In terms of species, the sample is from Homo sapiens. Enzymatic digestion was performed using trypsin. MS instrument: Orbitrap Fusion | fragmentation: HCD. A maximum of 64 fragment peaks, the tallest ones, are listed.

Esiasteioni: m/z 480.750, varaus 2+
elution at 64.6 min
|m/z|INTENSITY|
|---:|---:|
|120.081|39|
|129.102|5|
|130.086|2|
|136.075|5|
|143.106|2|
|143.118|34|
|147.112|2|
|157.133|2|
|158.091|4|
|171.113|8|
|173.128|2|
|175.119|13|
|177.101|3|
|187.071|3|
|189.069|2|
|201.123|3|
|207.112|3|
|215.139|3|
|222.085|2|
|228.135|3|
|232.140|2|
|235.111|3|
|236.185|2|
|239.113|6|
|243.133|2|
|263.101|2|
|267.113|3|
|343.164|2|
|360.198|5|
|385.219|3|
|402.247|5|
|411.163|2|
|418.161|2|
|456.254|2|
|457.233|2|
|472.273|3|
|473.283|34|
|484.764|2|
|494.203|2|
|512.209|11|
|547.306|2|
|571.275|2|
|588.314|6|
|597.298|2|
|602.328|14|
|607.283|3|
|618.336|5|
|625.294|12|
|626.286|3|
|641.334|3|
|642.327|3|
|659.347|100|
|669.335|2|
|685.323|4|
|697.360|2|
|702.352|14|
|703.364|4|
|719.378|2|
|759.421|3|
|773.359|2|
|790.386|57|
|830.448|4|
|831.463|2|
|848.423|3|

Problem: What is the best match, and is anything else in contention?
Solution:
1) GLMGEANIR	99%

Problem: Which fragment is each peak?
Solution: 143.118 is a2, 158.091 is y1-NH3, 171.113 is b2, 175.119 is y1, 187.071 is internal GE, 189.069 is internal MG, 228.135 is internal NI, 385.219 is y3-NH3, 402.247 is y3, 456.254 is y4-NH3, 473.283 is y4, 602.328 is y5, 641.334 is y6-H2O, 642.327 is y6-NH3, 659.347 is y6, 773.359 is y7-NH3, 790.386 is y7

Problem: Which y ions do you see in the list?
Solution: y1, y3, y4, y5, y6 and y7.

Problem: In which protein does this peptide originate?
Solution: General transcription factor 3C polypeptide 3 (GTF3C3, Q9Y5Q9), residues 151 to 159.

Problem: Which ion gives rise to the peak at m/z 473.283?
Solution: m/z 473.283 corresponds to y4, i.e. the last 4 residues (ANIR), charge 1+.

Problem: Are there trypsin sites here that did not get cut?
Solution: There are none.